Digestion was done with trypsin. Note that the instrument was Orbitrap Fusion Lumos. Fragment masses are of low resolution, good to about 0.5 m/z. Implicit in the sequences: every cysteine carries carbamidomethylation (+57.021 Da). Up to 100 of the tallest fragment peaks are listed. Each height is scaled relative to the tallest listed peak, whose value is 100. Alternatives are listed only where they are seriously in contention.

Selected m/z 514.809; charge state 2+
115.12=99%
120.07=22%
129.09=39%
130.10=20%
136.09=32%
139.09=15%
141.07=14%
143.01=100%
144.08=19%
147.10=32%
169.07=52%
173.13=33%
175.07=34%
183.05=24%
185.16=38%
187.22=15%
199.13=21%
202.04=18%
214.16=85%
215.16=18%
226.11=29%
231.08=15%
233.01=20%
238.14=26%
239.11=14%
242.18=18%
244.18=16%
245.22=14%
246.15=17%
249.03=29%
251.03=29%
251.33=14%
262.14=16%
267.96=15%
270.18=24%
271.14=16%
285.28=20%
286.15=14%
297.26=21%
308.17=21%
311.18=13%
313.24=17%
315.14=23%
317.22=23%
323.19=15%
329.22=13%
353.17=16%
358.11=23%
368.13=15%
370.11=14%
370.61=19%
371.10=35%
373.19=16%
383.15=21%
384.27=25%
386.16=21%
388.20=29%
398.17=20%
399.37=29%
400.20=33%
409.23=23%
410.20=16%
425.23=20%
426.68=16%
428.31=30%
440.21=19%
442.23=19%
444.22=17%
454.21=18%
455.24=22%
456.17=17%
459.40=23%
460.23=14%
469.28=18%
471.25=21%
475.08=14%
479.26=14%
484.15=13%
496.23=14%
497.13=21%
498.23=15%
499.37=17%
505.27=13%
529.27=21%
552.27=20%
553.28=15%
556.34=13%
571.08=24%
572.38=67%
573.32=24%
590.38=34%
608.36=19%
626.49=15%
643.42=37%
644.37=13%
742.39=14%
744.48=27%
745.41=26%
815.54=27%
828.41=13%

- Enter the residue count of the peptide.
  12 amino acid residues.

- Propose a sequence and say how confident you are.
    AAAATALAAAVK	0.99

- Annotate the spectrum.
  115.12 a2
129.09 y1-H2O
143.01 b2
147.10 y1
214.16 b3
246.15 y2
317.22 y3
368.13 b5-H2O
386.16 b5
388.20 y4
442.23 y5-NH3
552.27 b7-H2O
572.38 y6
573.32 y6 13C
643.42 y7
644.37 y7 13C
744.48 y8
815.54 y9

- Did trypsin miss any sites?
  Missed cleavages: none.

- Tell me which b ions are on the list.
  b2, b3 and b5.

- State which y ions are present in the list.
  y1, y2, y3, y4, y6, y7, y8 and y9.